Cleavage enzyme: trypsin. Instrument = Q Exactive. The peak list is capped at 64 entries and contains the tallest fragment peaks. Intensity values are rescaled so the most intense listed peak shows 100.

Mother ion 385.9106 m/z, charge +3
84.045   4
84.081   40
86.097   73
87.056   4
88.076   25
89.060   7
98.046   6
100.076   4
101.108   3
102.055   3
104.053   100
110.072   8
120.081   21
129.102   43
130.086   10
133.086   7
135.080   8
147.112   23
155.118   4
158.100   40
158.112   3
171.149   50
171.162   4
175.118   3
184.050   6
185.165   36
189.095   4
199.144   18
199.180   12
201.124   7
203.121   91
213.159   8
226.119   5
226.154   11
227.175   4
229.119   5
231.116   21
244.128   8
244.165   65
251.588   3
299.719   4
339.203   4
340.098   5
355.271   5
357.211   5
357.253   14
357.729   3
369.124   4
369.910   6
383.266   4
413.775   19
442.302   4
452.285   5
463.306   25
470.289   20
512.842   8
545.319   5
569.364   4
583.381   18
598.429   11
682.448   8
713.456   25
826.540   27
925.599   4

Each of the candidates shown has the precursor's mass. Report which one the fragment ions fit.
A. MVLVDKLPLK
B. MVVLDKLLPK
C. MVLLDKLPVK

Answer B: MVVLDKLLPK. Series b and y, matched ions: 9 for A, 12 for B and 5 for C.

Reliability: high, 99%
What each peak is:
- M immonium, 104.053
- a2, 203.121
- L/I immonium, 86.097
- y2, 244.165
- internal VV-CO, 171.149
- y1-H2O, 129.102
- K-NH3 immonium, 84.081
- internal VL-CO, 185.165
- y7, 826.540
- y8^2, 463.306
- y6, 713.456
- y1, 147.112
- b2, 231.116
- y7^2, 413.775
- internal VV, 199.144
- y3, 357.253
- internal LL-CO, 199.180
- y2-H2O, 226.154
- y5, 598.429
- y1-NH3, 130.086
- internal VL, 213.159
- y9^2, 512.842
- internal DK, 244.128
- internal LD-CO, 201.124
- internal LDK, 357.211
- internal LD, 229.119
- internal KLL, 355.271
- y5^2, 299.719
- y8, 925.599
- internal LL, 227.175
- K immonium, 101.108